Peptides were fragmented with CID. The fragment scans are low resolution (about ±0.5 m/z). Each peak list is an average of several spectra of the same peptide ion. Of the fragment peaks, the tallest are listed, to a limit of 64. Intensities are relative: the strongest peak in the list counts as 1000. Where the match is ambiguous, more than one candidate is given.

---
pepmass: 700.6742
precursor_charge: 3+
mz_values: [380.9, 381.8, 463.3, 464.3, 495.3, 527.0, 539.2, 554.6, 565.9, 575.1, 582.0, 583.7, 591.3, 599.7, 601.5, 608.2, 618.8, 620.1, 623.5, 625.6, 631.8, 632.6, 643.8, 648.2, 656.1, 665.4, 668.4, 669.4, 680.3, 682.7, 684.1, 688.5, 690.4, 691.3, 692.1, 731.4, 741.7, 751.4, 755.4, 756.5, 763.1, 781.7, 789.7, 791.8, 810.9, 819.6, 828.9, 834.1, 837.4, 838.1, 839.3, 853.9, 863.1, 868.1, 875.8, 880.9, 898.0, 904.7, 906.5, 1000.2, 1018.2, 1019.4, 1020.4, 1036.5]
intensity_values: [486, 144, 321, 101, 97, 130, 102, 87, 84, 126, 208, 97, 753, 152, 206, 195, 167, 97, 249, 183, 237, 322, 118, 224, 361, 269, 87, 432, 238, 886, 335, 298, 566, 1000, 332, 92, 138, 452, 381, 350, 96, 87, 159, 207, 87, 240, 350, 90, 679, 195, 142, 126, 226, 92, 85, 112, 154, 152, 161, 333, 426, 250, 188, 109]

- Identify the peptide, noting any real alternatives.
  LGC[+57.0215]LPDHGWNLFVQSSNR
Confidence in the match: secure
Also possible: none close

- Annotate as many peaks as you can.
  591.3 [y5], 837.4 [y7], 690.4 [y6], 755.4 [b13^2], 828.9 [y14^2], 632.6 [b11^2], 463.3 [y4], 623.5 [b11-H2O^2], 819.6 [b14^2], 863.1 [b15^2], 906.5 [b16^2], 1036.5 [b9], 464.3 [y4+i]

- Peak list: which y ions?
  y4, y5, y6, y7 and y14.